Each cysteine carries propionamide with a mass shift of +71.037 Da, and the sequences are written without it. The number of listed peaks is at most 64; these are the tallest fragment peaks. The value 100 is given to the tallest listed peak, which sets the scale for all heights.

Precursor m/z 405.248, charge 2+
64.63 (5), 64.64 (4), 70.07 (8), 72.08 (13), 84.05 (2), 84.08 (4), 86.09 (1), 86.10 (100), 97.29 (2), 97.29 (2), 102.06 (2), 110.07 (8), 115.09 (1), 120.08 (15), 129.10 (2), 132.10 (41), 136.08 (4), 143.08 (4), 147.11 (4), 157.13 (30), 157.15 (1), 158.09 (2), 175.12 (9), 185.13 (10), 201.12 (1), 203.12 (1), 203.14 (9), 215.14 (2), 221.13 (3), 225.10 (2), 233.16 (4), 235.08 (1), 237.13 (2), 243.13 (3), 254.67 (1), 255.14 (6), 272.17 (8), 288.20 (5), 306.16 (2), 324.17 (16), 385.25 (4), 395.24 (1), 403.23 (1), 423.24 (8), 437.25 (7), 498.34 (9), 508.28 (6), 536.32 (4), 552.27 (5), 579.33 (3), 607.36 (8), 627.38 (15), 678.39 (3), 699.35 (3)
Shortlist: {"VSHVLAAL": "95%"}
Measured neutral mass: 808.481 Da | Cleavage: one end was not made by the enzyme | Order not shown by the fragments: V1-H3
Peaks accounted for:
  86.10 Imm-L/I
  132.10 y1
  324.17 b3
  72.08 Imm-V
  185.13 y2-H2O
  203.14 y2
  423.24 b4
  607.36 b6
  110.07 Imm-H
  437.25 int(SHVL)
  536.32 b5
  143.08 int(AA)
  678.39 b7
  306.16 b3-H2O
  237.13 int(HV)
  225.10 int(SH)
  115.09 int(AA-CO)

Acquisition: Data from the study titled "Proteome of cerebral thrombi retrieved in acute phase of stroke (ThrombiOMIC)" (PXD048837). The sample analysed here came from Homo sapiens. Recorded for this sample: material: cerebral thrombus; clinical group: acute ischemic stroke with large vessel occlusion; treatment: mechanical thrombectomy; extract: gel portion 130-40 kDa, in-gel tryptic digest. Proteins were subjected to digestion with trypsin. The peptide ions were fragmented by HCD; the mass spectrometer was Q Exactive.